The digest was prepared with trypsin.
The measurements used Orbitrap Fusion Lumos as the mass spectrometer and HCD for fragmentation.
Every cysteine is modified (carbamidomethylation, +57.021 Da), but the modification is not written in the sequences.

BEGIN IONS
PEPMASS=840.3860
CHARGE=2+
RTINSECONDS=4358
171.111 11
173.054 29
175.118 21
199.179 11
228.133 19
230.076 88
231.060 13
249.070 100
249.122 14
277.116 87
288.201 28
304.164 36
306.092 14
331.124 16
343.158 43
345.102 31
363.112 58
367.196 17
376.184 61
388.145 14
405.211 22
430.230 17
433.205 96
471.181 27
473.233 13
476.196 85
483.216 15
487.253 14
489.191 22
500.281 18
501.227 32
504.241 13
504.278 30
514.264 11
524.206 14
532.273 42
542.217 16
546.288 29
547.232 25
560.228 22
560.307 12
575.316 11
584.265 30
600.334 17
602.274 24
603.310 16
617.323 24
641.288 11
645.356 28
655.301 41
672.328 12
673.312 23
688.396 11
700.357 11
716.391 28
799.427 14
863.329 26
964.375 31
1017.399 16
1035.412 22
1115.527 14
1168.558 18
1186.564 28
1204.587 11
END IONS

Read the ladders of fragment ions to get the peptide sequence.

The precursor sits at m/z 840.3860 with charge 2+, so the neutral mass is 1678.757 Da.

y series read C-terminus first; origin at water plus a proton (19.018):
y2 249.070: +230.052 = maybe D + D
y3 306.092: +57.022 = G
y4 363.112: +57.020 = G
y5 476.196: +113.084 = L/I
y6 547.232: +71.036 = A
y? 863.329: +316.097 = an open gap
y? 964.375: +101.046 = T
y? 1035.412: +71.037 = A
Subtract the last y ion from the whole peptide (MH+): 644.35 = an open gap

The b series is read from the N-terminus and starts from a proton (1.007):
b? 304.164: +303.157 = tentatively F + R, order unknown
b? 433.205: +129.041 = E
b? 532.273: +99.068 = V
b? 645.356: +113.083 = L/I
b? 716.391: +71.035 = A
b? 1204.587: +488.196 = an open gap

What the steps support is [gap 303.157]EVLAT[gap 316.097]ALGG[gap 230.052]; they leave the rest open. I and L are not distinguished.

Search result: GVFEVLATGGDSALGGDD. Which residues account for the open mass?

- GVF: calculated 303.158, observed 303.157
- GGDS: calculated 316.102, observed 316.097
- DD: calculated 230.054, observed 230.052
Whole peptide: calculated 1678.769 Da, measured 1678.757.

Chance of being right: 99%
Fragment ions: {"249.070": "y2", "433.205": "b4", "230.076": "int. GGD", "277.116": "int. FE", "476.196": "y5", "376.184": "int. VFE", "363.112": "y4", "343.158": "int. LGGD", "532.273": "b5", "304.164": "b3", "345.102": "y4-H2O", "964.375": "y11", "504.278": "a5", "173.054": "int. GD", "645.356": "b6", "1186.564": "b13-H2O", "716.391": "b7", "863.329": "y10", "547.232": "y6", "1035.412": "y12", "405.211": "a4", "228.133": "int. LGG", "331.124": "int. TGGD", "1017.399": "y12-H2O", "1115.527": "b12-H2O", "306.092": "y3", "799.427": "b8-H2O", "249.122": "int. FE-CO", "231.060": "y2-H2O", "1204.587": "b13", "514.264": "b5-H2O", "171.111": "int. LG", "688.396": "a7"}